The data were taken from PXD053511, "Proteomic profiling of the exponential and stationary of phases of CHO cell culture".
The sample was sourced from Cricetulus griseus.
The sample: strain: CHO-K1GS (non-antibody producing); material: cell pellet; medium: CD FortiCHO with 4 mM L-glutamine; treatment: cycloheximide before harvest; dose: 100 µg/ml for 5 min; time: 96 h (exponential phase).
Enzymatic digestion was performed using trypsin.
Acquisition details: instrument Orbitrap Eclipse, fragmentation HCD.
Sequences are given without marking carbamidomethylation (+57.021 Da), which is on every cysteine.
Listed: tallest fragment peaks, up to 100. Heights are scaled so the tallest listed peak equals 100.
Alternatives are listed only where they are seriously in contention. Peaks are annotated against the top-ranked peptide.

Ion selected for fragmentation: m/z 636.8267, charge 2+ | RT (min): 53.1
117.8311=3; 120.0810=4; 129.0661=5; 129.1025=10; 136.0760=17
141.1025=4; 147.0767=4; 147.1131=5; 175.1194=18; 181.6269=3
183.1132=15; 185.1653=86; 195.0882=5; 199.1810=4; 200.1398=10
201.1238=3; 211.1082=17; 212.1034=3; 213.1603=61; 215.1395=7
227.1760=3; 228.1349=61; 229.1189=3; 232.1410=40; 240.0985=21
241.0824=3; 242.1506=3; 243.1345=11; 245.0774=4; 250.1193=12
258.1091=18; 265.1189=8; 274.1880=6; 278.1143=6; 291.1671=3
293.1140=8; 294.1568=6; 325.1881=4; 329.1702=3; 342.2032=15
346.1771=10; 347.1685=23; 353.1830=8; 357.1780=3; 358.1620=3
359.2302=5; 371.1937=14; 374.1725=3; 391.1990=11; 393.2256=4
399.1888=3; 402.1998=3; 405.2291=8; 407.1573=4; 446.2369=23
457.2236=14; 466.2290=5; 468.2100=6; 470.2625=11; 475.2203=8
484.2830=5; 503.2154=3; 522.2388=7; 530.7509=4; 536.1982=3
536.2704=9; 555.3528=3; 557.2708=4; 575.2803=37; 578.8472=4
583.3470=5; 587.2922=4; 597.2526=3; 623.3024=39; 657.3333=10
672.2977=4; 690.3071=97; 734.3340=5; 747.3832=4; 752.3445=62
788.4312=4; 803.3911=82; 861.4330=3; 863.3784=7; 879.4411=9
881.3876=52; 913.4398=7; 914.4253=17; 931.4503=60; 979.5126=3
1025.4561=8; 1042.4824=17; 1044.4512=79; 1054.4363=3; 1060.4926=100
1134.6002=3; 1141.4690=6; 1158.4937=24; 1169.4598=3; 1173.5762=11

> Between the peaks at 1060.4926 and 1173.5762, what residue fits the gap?
That is a gap of 113.0836, so it matches leucine or isoleucine (L/I) (residue mass 113.0841).

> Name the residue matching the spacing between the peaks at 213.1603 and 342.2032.
A gap of 129.0429 fits glutamate (E), residue mass 129.0426.

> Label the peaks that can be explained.
175.1194: y1 +R
232.1410: y2 +G
347.1685: y3 +D
446.2369: y4 +V
575.2803: y5 +E
690.3071: y6 +D
803.3911: y7 +L
402.1998: y7(2+)
931.4503: y8 +Q
466.2290: y8(2+)
1060.4926: y9 +E
530.7509: y9(2+)
1173.5762: y10 +L
587.2922: y10(2+)
213.1603: b2 +VL
342.2032: b3 +E
470.2625: b4 +Q
583.3470: b5 +L
557.2708: y5-H2O
672.2977: y6-H2O
913.4398: y8-H2O
914.4253: y8-NH3
457.2236: y8-H2O(2+)
1042.4824: y9-H2O
522.2388: y9-NH3(2+)
185.1653: a2
555.3528: a5
201.1238: internal LD-CO
215.1395: internal LE-CO
229.1189: internal LD
240.0985: internal EQ-H2O
242.1506: internal QL
243.1345: internal LE
245.0774: internal DE
258.1091: internal EQ
353.1830: internal LEQ-H2O
357.1780: internal QLD
358.1620: internal LDE
371.1937: internal LEQ

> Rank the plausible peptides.
VLEQLDEVDGR
Probability correct: 0.99
Likely also present: INYEESMMVR, 2+, precursor 636.29. Ions: b2 228.1349, y2 274.1880, b3 391.1990, y3 405.2291, y4 536.2704, y5 623.3024, y6 752.3445, y7 881.3876, y8 1044.4512, y9 1158.4937